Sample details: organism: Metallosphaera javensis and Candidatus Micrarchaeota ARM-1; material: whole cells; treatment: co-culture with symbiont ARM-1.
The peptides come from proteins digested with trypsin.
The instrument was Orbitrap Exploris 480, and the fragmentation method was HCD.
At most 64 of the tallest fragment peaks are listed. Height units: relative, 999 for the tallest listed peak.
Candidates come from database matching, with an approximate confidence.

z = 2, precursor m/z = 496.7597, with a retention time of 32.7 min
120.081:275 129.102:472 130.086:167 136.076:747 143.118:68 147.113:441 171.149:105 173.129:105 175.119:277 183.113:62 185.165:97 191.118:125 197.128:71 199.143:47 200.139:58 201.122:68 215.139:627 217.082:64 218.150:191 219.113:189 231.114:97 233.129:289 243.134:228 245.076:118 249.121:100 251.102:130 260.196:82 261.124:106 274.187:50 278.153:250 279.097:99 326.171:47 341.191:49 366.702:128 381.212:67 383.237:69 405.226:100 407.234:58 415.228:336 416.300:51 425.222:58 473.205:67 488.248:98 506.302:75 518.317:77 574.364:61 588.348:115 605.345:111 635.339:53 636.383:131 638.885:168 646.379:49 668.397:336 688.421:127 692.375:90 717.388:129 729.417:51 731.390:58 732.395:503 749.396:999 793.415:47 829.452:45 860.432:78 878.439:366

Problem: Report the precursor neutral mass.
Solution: 991.505 Da, the result of (m/z minus 1.00728) times 2.

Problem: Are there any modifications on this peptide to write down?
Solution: Yes, the peptide is modified: oxidation on M6.

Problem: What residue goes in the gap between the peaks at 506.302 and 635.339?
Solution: The gap is 129.037, which matches glutamate (E), residue mass 129.043.

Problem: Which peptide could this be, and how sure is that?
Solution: YPPEVM[Oxidation]LK (99%)

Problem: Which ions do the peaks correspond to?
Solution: 129.102 (y1-H2O); 130.086 (y1-NH3); 136.076 (imm. Y); 147.113 (y1); 233.129 (a2); 260.196 (y2); 261.124 (b2); 326.171 (int. PEV); 366.702 (y6^2); 407.234 (y3); 415.228 (y7^2); 473.205 (int. PEVM[Oxidation]); 488.248 (parent-NH3^2); 506.302 (y4); 635.339 (y5); 668.397 (y6-CH4SO); 732.395 (y6); 829.452 (y7)

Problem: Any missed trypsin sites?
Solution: No missed sites.

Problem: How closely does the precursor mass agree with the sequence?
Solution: Calculated m/z 496.7597 implies an error of 0.0 ppm.